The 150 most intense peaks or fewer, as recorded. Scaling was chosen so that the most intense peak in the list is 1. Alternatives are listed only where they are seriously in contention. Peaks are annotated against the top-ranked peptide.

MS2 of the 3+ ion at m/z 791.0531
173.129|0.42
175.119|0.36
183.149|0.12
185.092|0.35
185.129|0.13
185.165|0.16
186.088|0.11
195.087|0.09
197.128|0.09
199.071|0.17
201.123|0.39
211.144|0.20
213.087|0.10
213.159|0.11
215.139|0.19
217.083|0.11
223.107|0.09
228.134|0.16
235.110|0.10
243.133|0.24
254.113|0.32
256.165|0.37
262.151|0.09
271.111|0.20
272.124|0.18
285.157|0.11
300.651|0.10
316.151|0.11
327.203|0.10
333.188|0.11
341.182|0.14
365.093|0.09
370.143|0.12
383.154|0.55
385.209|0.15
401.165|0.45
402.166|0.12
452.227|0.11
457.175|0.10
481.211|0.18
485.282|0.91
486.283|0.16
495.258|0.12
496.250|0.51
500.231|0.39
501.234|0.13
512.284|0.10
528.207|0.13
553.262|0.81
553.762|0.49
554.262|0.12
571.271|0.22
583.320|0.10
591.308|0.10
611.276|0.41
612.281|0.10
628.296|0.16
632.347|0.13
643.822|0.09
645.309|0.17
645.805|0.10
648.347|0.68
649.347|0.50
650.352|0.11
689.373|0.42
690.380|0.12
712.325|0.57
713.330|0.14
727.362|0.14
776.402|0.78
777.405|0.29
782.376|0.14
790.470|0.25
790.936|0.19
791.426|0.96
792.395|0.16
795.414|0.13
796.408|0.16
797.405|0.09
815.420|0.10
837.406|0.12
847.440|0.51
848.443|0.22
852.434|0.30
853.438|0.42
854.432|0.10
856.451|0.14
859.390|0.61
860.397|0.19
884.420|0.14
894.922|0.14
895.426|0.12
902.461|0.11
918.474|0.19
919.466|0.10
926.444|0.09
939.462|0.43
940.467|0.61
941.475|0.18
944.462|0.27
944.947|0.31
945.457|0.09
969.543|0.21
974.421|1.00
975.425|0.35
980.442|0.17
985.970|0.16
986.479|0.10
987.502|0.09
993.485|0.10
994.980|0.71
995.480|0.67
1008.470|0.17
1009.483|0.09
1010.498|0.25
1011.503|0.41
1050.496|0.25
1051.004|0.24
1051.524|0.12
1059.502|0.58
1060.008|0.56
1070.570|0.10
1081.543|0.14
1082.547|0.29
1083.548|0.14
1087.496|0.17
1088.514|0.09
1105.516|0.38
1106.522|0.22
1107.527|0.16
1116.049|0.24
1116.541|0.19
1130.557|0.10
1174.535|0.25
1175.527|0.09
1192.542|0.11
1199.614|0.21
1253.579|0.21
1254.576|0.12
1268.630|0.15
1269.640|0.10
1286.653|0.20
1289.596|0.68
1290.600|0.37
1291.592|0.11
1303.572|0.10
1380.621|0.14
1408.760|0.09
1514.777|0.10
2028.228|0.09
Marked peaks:
782.376	y8
1008.470	y10 +PE
1105.516	y11 +P
553.262	y11^2
1192.542	y12 +S
1289.596	y13 +P
645.309	y13^2
1050.496	y22^2
185.092	b2 +[Acetyl]-AA
272.124	b3 +S
401.165	b4 +E
500.231	b5 +V
571.271	b6 +A
628.296	b7 +G
727.362	b8 +V
1011.503	b11 +VAN
1082.547	b12 +A
1087.496	y11-H2O
1174.535	y12-H2O
254.113	b3-H2O
383.154	b4-H2O
993.485	b11-H2O
228.134	internal VAG
256.165	internal GVV
285.157	internal VAN
316.151	internal SEV
327.203	internal VAGV
402.166	b4 M+1
501.234	b5 M+1
553.762	y11^2 M+1
554.262	y11^2 M+2
645.805	y13^2 M+1
1051.004	y22^2 M+1
1083.548	b12 M+1
1106.522	y11 M+1
1107.527	y11 M+2
1290.600	y13 M+1
Sequences that fit:
- [Acetyl]-AASEVAGVVANAPSPPESSSLCASK - 99%
Elemental formula: C99H163N27O38S
Monoisotopic mass: 2370.1373 Da
Error: +0.1 ppm
Explained intensity: 27%
Cleavages seen: 13 of 24
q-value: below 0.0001
Protein's organism: Homo sapiens
Observed mass: 2370.137 Da
Residues whose order the peaks leave open: A1-A2, V9-N11, P16-E17, S18-K25

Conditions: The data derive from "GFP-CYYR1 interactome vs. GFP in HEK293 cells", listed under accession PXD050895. The sample originates from Homo sapiens. The study asks which proteins interact with the previously uncharacterised protein CYYR1. HEK293 cells were transfected with GFP-CYYR1 or GFP alone, and lysates were purified on GFP-Trap resin and compared by label-free quantitative proteomics, with five biological replicates per condition. Sample details: strain: HEK293; material: cell lysate; extract: GFP-Trap affinity pull-down. Proteins were digested with trypsin. Spectra from Q Exactive HF-X, fragmentation method HCD.